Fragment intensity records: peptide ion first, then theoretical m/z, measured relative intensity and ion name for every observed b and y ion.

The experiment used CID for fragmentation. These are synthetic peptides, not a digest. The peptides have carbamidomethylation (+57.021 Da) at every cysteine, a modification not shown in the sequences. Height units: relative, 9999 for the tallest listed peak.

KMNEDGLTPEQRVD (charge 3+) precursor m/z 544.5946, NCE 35
(1258.591 2) [y11] (1115.504 9) [b10] (957.500 4) [y8] (889.408 2942) [b8] (844.416 228) [y7] (788.361 1062) [b7] (752.341 1669) [y13 2+] (749.870 1236) [b13 2+] (743.368 3774) [y6] (700.335 363) [b12 2+]
(686.821 127) [y12 2+] (675.277 213) [b6] (646.315 323) [y5] (629.799 120) [y11 2+] (622.285 232) [b11 2+] (618.255 110) [b5] (565.278 15) [y10 2+] (558.255 91) [b10 2+] (517.273 398) [y4] (507.764 47) [y9 2+]
(503.228 102) [b4] (493.734 88) [b9 2+] (479.254 62) [y8 2+] (445.208 2986) [b8 2+] (422.712 1549) [y7 2+] (394.684 139) [b7 2+] (389.214 140) [y3] (374.186 54) [b3] (372.188 9999) [y6 2+] (338.142 22) [b6 2+]
(323.661 8) [y5 2+] (260.143 15) [b2] (259.140 18) [y4 2+] (252.118 4) [b4 2+] (233.113 38) [y2] (195.111 16) [y3 2+]

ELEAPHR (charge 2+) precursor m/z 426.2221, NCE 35
(722.394 2573) [y6] (677.325 1128) [b6] (609.310 3769) [y5] (540.266 475) [b5] (480.268 3039) [y4] (443.214 1166) [b4] (409.231 9999) [y3] (372.177 3418) [b3] (361.701 1428) [y6 2+] (339.166 1142) [b6 2+]
(312.178 1439) [y2] (305.159 1078) [y5 2+] (243.134 2430) [b2] (240.638 397) [y4 2+] (175.119 1986) [y1]

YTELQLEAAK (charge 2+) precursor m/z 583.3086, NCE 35
(1019.504 1013) [b9] (1002.547 1191) [y9] (948.467 493) [b8] (901.499 9999) [y8] (877.430 878) [b7] (772.456 4294) [y7] (748.388 1114) [b6] (659.372 4055) [y6] (635.304 1071) [b5] (531.314 2651) [y5]
(507.245 1549) [b4] (501.777 453) [y9 2+] (451.253 280) [y8 2+] (418.230 1913) [y4] (394.161 1128) [b3] (386.732 11) [y7 2+] (330.190 49) [y6 2+] (289.187 1252) [y3] (266.160 208) [y5 2+] (265.118 2220) [b2]
(218.150 289) [y2]

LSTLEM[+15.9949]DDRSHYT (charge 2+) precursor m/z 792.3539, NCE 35
(1470.617 5) [y12] (1464.642 4) [b12] (1383.584 31) [y11] (1301.579 798) [b11] (1282.537 85) [y10] (1169.453 652) [y9] (1164.520 595) [b10] (1077.488 593) [b9] (1040.410 767) [y8] (921.387 597) [b8]
(893.375 390) [y7] (806.360 251) [b7] (778.348 410) [y6] (735.812 520) [y12 2+] (732.825 9999) [b12 2+] (692.296 1012) [y11 2+] (691.333 405) [b6] (663.321 4160) [y5] (651.293 5829) [b11 2+] (641.772 362) [y10 2+]
(585.230 214) [y9 2+] (544.298 245) [b5] (539.248 193) [b9 2+] (520.709 52) [y8 2+] (507.220 251) [y4] (447.191 81) [y7 2+] (420.188 197) [y3] (415.255 120) [b4] (302.171 44) [b3] (283.129 131) [y2]

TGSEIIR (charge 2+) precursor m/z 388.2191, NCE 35
(674.383 2095) [y6] (617.362 9999) [y5] (601.319 925) [b6] (530.330 3918) [y4] (488.235 1476) [b5] (401.287 4355) [y3] (375.151 1211) [b4] (337.695 264) [y6 2+] (309.184 1223) [y5 2+] (288.203 3518) [y2]
(265.668 68) [y4 2+] (246.108 1437) [b3] (175.119 1719) [y1] (159.076 4138) [b2]

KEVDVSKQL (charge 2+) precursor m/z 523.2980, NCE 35
(917.494 3139) [y8] (914.494 87) [b8] (788.451 3161) [y7] (786.436 9999) [b7] (689.383 1789) [y6] (658.341 1905) [b6] (574.356 2568) [y5] (571.309 3435) [b5] (475.287 2409) [y4] (472.240 2959) [b4]
(459.251 237) [y8 2+] (457.751 3537) [b8 2+] (394.729 37) [y7 2+] (393.721 316) [b7 2+] (388.255 815) [y3] (357.213 1166) [b3] (345.195 125) [y6 2+] (286.158 9) [b5 2+] (260.160 1612) [y2] (258.145 749) [b2]
(238.147 11) [y4 2+]

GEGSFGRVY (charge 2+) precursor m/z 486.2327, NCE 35
(790.384 8232) [b8] (785.394 9999) [y7] (728.373 1687) [y6] (691.316 2085) [b7] (641.341 8481) [y5] (535.215 144) [b6] (494.272 9037) [y4] (478.193 5825) [b5] (457.722 207) [y8 2+] (437.251 846) [y3]
(395.696 2678) [b8 2+] (393.201 2507) [y7 2+] (364.690 130) [y6 2+] (346.162 67) [b7 2+] (331.125 2685) [b4] (321.174 680) [y5 2+] (281.150 1345) [y2] (244.093 1040) [b3] (187.071 3689) [b2] (182.081 3842) [y1]

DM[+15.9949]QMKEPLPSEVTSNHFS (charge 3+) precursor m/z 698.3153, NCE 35
(1314.632 51) [y12] (1302.570 36) [b11] (1217.580 65) [y11] (1173.528 64) [b10] (1104.496 2729) [y10] (1086.496 441) [b9] (1007.443 485) [y9] (994.448 1559) [b17 2+] (989.456 7416) [y17 2+] (989.443 7416) [b8]
(920.914 1871) [b16 2+] (920.411 1871) [y8] (915.938 751) [y16 2+] (876.359 532) [b7] (852.384 625) [b15 2+] (851.909 596) [y15 2+] (795.363 899) [b14 2+] (791.368 2032) [y7] (786.389 1279) [y14 2+] (779.306 1251) [b6]
(751.847 1136) [b13 2+] (722.341 233) [y13 2+] (701.323 29) [b12 2+] (692.300 288) [y6] (657.820 3379) [y12 2+] (651.789 2323) [b11 2+] (650.264 554) [b5] (609.293 868) [y11 2+] (591.252 2922) [y5] (587.268 1616) [b10 2+]
(552.751 9999) [y10 2+] (543.752 2030) [b9 2+] (522.169 568) [b4] (504.225 871) [y9 2+] (504.220 871) [y4] (495.225 4108) [b8 2+] (460.709 185) [y8 2+] (438.683 1438) [b7 2+] (396.188 222) [y7 2+] (391.128 187) [b3]
(390.177 314) [y3] (390.157 314) [b6 2+] (346.654 104) [y6 2+] (296.130 200) [y5 2+] (263.070 72) [b2] (253.118 249) [y2]

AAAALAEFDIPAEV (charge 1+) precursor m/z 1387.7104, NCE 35
(1316.673 6) [y13] (1270.631 1697) [b13] (1245.636 44) [y12] (1174.599 31) [y11] (1141.589 423) [b12] (1103.562 52) [y10] (1070.552 142) [b11] (990.478 42) [y9] (973.499 9999) [b10] (919.441 120) [y8]
(860.415 3903) [b9] (790.398 190) [y7] (745.388 768) [b8] (643.330 15) [y6] (598.320 377) [b7] (528.303 79) [y5] (469.277 154) [b6] (415.219 79) [y4] (398.240 38) [b5]

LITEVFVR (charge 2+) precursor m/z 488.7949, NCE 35
(863.499 135) [y7] (802.471 400) [b7] (750.414 9999) [y6] (703.403 252) [b6] (649.367 668) [y5] (556.334 589) [b5] (520.324 558) [y4] (457.266 306) [b4] (432.253 169) [y7 2+] (421.256 974) [y3]
(375.711 694) [y6 2+] (328.223 384) [b3] (274.187 310) [y2] (227.175 2529) [b2] (175.119 276) [y1]

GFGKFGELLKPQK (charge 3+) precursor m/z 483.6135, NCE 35
(1174.662 18) [b11] (1077.609 123) [b10] (1059.620 173) [y9] (949.514 541) [b9] (912.551 143) [y8] (855.530 31) [y7] (836.430 736) [b8] (726.487 354) [y6] (723.346 1564) [b7] (696.406 218) [y12 2+]
(651.864 574) [b12 2+] (622.872 9999) [y11 2+] (613.403 1814) [y5] (594.361 984) [y10 2+] (594.303 984) [b6] (587.835 142) [b11 2+] (539.308 125) [b10 2+] (537.282 220) [b5] (530.313 2810) [y9 2+] (500.319 1297) [y4]
(475.261 1115) [b9 2+] (456.779 685) [y8 2+] (428.269 159) [y7 2+] (390.214 294) [b4] (372.224 2146) [y3] (363.747 1166) [y6 2+] (362.177 101) [b7 2+] (307.205 237) [y5 2+] (275.171 86) [y2] (269.145 95) [b5 2+]
(262.119 130) [b3] (250.663 63) [y4 2+] (205.097 599) [b2] (147.113 203) [y1] (138.089 3) [y2 2+]

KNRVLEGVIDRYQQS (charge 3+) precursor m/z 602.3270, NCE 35
(1307.659 4) [y11] (1194.575 127) [y10] (1124.642 177) [b10] (1065.532 638) [y9] (1009.615 91) [b9] (1008.511 155) [y8] (909.442 3791) [y7] (896.531 1865) [b8] (850.466 4815) [b14 2+] (838.939 3724) [y14 2+]
(797.463 2213) [b7] (796.358 4033) [y6] (786.436 9999) [b13 2+] (781.918 413) [y13 2+] (740.441 1112) [b6] (722.407 3264) [b12 2+] (681.331 1009) [y5] (654.333 189) [y11 2+] (640.875 2138) [b11 2+] (611.399 511) [b5]
(597.791 53) [y10 2+] (562.825 2391) [b10 2+] (533.270 153) [y9 2+] (505.311 3583) [b9 2+] (504.759 13) [y8 2+] (498.315 295) [b4] (455.225 855) [y7 2+] (448.769 8225) [b8 2+] (399.246 817) [b3] (399.235 817) [b7 2+]
(370.724 1628) [b6 2+] (362.167 647) [y3] (341.169 45) [y5 2+] (306.203 302) [b5 2+] (243.145 134) [b2] (234.108 808) [y2] (200.127 48) [b3 2+]